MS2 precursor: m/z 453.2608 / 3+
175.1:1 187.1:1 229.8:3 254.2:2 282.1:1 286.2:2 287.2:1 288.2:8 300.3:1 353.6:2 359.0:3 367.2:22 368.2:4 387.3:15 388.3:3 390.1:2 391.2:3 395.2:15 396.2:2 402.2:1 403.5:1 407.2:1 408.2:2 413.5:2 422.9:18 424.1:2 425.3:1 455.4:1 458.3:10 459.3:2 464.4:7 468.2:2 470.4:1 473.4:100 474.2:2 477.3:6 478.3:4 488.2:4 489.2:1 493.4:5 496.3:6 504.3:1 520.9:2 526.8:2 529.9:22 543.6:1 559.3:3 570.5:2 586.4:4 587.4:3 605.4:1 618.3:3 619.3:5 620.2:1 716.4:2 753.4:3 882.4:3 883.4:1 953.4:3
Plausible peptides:
- EGLITKEEAVLR - 99%
PTMs: none
Elemental formula: C59H104N16O20
Calculated monoisotopic mass: 1356.7613 Da
Cleavages seen: 8 of 11
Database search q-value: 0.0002
Organism: Trypanosoma cruzi
Measured neutral mass: 1356.761 Da
Stretches of unproven order: E1-G2, L11-R12
What each peak is: 229.8: y4++; 288.2: y2; 387.3: y3; 388.3: y3 isotope; 395.2: b4-H2O; 396.2: b4-H2O isotope; 422.9: y7++; 458.3: y4; 459.3: y4 isotope; 473.4: y8++; 496.3: b5-H2O; 529.9: y9++; 586.4: y10++; 716.4: y6; 753.4: b7-H2O; 882.4: b8-H2O; 883.4: b8-H2O isotope

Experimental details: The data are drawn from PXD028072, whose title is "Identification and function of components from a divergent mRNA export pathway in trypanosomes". The sample analysed here came from Trypanosoma cruzi Dm28c. Recorded for this sample: strain: Dm28c; genotype: wild type. The protease used was trypsin. Source instrument: LTQ Orbitrap XL ETD. Fragment m/z values are accurate only to about 0.5.